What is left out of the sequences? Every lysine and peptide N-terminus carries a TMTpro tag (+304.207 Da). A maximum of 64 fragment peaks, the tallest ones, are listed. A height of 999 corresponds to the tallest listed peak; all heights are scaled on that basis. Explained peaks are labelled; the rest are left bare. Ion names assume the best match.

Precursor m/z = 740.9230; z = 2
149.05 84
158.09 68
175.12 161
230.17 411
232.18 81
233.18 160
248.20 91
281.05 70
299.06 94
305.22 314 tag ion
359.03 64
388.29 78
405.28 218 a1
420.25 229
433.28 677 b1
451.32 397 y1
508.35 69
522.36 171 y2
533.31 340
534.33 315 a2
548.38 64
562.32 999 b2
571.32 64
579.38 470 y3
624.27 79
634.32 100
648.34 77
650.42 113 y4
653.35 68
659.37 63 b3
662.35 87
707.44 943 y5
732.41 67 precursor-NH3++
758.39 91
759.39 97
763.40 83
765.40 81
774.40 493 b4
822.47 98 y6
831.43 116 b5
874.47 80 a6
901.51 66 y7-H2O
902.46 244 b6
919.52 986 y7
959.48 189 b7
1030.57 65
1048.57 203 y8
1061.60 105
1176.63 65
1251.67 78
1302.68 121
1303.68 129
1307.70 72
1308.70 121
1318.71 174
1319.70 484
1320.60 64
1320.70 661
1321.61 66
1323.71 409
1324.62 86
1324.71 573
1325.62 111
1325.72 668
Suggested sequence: QEPDGAGAK
Est. probability: 99%
Chemical formula: C51[13C]14H107N13[15N]4O21 | Precursor mass error: +9.2 ppm | Cleavages seen: 8 of 8 | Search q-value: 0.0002 | Protein match: Dgkz protein (Dgkz, Q91YS0) | Protein positions: 226-234 | Species: Mus musculus | Measured neutral mass: 1479.831 Da | Residues the ladder does not order: none

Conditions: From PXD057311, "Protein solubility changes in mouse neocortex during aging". The sample analysed here came from Mus musculus. Sample details: run type: fraction series; material: neocortex; fraction: basic pH fraction 42. Digested with trypsin. The measurements used Orbitrap Exploris 480 as the mass spectrometer and HCD for fragmentation.